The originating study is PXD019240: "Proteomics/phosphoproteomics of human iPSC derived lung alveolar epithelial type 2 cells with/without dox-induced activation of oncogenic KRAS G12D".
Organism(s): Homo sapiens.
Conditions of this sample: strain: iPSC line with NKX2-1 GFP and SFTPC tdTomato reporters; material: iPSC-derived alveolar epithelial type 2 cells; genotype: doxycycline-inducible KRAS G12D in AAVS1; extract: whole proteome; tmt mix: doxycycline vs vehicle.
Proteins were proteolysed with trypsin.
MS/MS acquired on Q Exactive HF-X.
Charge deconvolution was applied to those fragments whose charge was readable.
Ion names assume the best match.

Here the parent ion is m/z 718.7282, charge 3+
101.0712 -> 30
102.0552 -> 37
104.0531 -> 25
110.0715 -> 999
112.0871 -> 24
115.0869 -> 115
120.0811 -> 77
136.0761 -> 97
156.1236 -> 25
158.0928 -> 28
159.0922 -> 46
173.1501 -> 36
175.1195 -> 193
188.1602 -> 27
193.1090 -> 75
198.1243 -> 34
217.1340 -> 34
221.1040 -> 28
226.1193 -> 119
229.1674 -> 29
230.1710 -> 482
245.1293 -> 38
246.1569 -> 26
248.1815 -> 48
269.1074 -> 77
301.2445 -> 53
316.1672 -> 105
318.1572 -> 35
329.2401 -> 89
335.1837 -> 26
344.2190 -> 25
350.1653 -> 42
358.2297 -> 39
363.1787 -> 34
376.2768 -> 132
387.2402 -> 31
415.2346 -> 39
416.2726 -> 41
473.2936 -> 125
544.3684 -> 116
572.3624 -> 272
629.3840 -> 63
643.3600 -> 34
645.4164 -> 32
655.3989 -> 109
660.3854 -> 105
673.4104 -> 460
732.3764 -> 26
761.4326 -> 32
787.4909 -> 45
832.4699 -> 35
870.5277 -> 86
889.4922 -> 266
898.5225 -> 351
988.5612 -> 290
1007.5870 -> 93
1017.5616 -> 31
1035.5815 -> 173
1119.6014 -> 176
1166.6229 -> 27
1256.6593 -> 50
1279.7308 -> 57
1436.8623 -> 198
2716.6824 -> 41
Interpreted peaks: 175.1195 = y1; 246.1569 = y2; 660.3854 = y6; 761.4326 = y7; 832.4699 = y8; 889.4922 = y9; 988.5612 = y10; 1119.6014 = y11; 1256.6593 = y12; 329.2401 = b1; 416.2726 = b2; 473.2936 = b3; 572.3624 = b4; 673.4104 = b5; 898.5225 = b7; 1035.5815 = b8; 1166.6229 = b9; 158.0928 = y1-NH3; 643.3600 = y6-NH3; 655.3989 = b5-H2O; 301.2445 = a1; 544.3684 = a4; 645.4164 = a5; 870.5277 = a7; 1007.5870 = a8; 198.1243 = PQ-CO internal; 217.1340 = PF-CO internal; 226.1193 = PQ internal; 245.1293 = PF internal; 269.1074 = HM internal; 316.1672 = PFA internal; 363.1787 = PQH internal; 415.2346 = PFAV internal; 101.0712 = Q immonium; 104.0531 = M immonium; 110.0715 = H immonium; 112.0871 = R-NH3 immonium; 120.0811 = F immonium; 230.1710 = whole tag
Potential peptides:
1. [TMT6plex]-VSGVTPQHMVGATPFAVAR (prob. 99%)
Formula: C93[13C]4H157N26[15N]O26S | Precursor mass error: +0.4 ppm | Intensity explained: 80% | Protein: Interferon-stimulated gene 20 kDa protein (ISG20, Q96AZ6) | Taxon: Homo sapiens | Observed mass: 2153.163 Da